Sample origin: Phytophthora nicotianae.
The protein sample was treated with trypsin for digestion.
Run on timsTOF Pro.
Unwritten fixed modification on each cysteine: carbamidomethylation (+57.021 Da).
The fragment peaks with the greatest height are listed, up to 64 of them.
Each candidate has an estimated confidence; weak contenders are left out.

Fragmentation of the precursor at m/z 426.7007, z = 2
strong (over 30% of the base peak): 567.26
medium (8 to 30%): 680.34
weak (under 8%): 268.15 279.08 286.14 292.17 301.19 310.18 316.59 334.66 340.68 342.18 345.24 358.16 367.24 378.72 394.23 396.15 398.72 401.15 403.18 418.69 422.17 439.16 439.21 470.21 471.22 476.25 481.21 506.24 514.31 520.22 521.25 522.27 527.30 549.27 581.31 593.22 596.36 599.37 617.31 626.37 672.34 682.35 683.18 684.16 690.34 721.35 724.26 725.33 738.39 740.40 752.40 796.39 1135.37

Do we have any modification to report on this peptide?
No modification to report.

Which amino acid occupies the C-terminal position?
K (lysine).

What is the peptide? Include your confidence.
GDIPCYK 90%

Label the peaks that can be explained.
286.14  b3
292.17  y2-H2O
310.18  y2
340.68  y5^2
470.21  y3
567.26  y4
680.34  y5

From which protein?
Hit protein (AM587_10013258, W2JAT2), residues 18 to 24.